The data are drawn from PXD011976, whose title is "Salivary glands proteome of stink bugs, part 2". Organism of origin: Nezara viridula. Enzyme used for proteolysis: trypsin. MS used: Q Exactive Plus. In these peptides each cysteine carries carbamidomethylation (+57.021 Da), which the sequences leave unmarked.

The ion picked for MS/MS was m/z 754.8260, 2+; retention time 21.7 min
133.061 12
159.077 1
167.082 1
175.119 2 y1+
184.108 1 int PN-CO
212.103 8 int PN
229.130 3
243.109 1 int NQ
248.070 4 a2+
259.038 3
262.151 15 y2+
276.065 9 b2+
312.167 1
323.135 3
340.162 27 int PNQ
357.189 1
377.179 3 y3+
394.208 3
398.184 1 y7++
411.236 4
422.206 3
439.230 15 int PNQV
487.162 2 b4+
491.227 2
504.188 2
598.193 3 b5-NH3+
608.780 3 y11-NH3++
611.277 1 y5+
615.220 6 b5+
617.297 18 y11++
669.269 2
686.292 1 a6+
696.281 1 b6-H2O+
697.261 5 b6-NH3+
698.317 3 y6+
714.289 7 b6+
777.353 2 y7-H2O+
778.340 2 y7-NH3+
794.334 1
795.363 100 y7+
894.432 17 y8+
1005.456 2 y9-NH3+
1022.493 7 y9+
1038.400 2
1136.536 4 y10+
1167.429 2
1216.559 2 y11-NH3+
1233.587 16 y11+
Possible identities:
  DCPNQVPSSFDSR (prob. 0.99)
Molecular formula: C61H93N19O24S | Calculated monoisotopic mass: 1507.6362 Da | Precursor error: +0.9 ppm | Backbone bonds with an ion: 10 of 12 | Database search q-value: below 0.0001 | Protein match: Uncharacterized protein (NEZAVI_LOCUS4012, A0A9P0EAY0) | Species: Nezara viridula | Residues the ladder does not order: D1-C2, S9-F10